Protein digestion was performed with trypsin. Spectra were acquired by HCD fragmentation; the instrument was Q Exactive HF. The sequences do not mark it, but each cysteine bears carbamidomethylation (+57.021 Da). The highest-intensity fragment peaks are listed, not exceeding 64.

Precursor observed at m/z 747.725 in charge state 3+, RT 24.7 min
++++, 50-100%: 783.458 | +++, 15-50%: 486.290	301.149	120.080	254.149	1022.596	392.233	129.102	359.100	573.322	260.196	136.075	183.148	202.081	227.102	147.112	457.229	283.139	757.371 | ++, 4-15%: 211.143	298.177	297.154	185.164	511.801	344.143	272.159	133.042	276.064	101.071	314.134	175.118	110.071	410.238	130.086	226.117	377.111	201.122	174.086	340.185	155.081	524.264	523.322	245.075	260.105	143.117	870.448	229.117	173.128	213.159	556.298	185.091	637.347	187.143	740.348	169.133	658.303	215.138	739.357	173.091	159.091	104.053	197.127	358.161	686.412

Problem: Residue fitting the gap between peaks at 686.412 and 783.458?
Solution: The spacing of 97.046 matches proline (P), whose residue mass is 97.053.

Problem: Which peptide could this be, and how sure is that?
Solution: {"NSVIDEVIVCDTIPLSPEIK": 0.99}

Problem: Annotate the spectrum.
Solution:
129.102 → y1-H2O
130.086 → y1-NH3
133.042 → immonium C(cam)
147.112 → y1
174.086 → a2
202.081 → b2
260.196 → y2
283.139 → b3-H2O
298.177 → internal-PLS
301.149 → b3
314.134 → internal-SPE
340.185 → internal-PEI
344.143 → internal-DEV
358.161 → internal-IDE
359.100 → internal-CDT-H2O
377.111 → internal-CDT
392.233 → y7^2
457.229 → internal-VIDE
486.290 → y4
556.298 → y5-NH3
573.322 → y5
658.303 → b6
686.412 → y6
739.357 → b7-H2O
740.348 → b7-NH3
757.371 → b7
783.458 → y7
870.448 → b8

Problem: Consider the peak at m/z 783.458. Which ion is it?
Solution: The peak at m/z 783.458 is y7: the last 7 residues (PLSPEIK), charge 1+.

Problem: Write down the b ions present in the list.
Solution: b2, b3, b6, b7 and b8.

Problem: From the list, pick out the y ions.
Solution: y1, y2, y4, y5, y6 and y7.